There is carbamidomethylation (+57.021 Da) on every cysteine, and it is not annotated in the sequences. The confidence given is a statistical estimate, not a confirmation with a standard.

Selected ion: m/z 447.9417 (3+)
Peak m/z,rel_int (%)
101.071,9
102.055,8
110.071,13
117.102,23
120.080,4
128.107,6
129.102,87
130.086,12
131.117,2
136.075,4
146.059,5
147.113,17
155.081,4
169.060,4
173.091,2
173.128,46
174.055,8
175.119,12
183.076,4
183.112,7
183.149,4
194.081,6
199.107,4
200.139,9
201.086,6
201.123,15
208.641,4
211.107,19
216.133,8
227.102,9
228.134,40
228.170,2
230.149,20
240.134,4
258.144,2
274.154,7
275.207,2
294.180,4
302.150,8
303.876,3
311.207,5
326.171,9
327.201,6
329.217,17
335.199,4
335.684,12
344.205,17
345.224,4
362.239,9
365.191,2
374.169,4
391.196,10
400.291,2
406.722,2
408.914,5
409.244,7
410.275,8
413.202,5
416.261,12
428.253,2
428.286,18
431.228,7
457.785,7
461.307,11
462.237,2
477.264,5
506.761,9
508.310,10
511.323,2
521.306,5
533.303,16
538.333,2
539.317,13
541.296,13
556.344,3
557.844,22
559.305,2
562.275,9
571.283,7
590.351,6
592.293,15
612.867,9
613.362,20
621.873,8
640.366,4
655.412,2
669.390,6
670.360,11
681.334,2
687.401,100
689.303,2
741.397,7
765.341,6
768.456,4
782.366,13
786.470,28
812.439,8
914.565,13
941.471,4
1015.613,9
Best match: VQVTKVPEVSKK - 0.99
Matched intensity: 56%; Cleavages seen: 11 of 11; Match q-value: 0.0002; Protein match: Titin (TTN, Q8WZ42); Residues: 10128-10139; Precursor neutral mass: 1340.803 Da; Order taken from the database: none
Ion assignments: 687.40: y6 | 129.10: y1-18 | 228.13: b2 | 786.47: y7 | 557.84: y10(2+) | 613.36: y11-17(2+) | 211.11: b2-17 | 428.29: internal VTKV | 147.11: y1 | 344.21: y6(2+) | 329.22: internal VTK | 539.32: b5-17 | 541.30: internal PEVSK | 914.57: y8 | 130.09: y1-17 | 461.31: y4 | 508.31: y9(2+) | 200.14: a2 | 362.24: y3 | 612.87: y11-18(2+) | 326.17: internal VPE | 101.07: imm. Q | 1015.61: y9 | 621.87: y11(2+) | 102.06: imm. E | 457.79: y8(2+) | 669.39: y6-18 | 590.35: y5 | 327.20: b3 | 311.21: internal VTK-18 | 413.20: internal PEVS | 768.46: y7-18 | 335.20: y6-18(2+) | 556.34: b5 | 538.33: b5-18 | 275.21: y2 | 428.25: b4 | 655.41: b6

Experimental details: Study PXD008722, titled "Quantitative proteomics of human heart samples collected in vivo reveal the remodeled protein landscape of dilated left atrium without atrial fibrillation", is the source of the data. Species sampled: Homo sapiens. Recorded for this sample: material: right atrium biopsy; clinical group: mitral valve regurgitation; fraction: 11. Protease used: trypsin. Acquired on Q Exactive with HCD.